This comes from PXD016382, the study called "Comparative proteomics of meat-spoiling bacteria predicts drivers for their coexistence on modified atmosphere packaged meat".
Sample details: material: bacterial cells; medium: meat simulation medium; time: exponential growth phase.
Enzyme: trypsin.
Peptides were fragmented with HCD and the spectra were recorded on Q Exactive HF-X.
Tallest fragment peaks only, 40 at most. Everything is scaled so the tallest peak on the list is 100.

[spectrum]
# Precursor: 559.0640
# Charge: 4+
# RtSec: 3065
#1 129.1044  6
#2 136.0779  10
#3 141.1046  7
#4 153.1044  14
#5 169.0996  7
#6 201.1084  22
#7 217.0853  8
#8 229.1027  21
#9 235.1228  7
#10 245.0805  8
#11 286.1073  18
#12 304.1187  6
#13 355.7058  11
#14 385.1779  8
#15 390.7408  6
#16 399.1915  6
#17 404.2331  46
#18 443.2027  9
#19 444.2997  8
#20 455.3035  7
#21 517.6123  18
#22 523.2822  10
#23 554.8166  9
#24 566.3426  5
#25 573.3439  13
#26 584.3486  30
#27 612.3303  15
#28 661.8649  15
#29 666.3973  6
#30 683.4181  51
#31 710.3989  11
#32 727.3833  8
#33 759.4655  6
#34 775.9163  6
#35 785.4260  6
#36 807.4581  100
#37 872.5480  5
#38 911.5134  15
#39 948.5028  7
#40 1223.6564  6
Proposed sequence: KNLVEVPMVDSTIPHEVIGR (99%)
Monoisotopic mass: 2232.1936 Da | Share of listed intensity explained: 81% | Organism: Carnobacterium divergens | Observed mass: 2232.227 Da
Labelled peaks: 444.2997 -> y4; 573.3439 -> y5 +E; 710.3989 -> y6 +H; 355.7058 -> y6^2; 807.4581 -> y7 +P; 404.2331 -> y7^2; 554.8166 -> y10^2 +STI; 1223.6564 -> y11 +D; 612.3303 -> y11^2; 661.8649 -> y12^2 +V; 727.3833 -> y13^2 +M; 775.9163 -> y14^2 +P; 517.6123 -> y14^3; 455.3035 -> b4; 584.3486 -> b5 +E; 683.4181 -> b6 +V; 390.7408 -> b7^2 +P; 911.5134 -> b8 +M; 566.3426 -> b5-H2O; 666.3973 -> b6-NH3; 201.1084 -> int PM-CO; 229.1027 -> int PM; 235.1228 -> int PH; 286.1073 -> int DST-H2O; 304.1187 -> int DST; 443.2027 -> int PMVD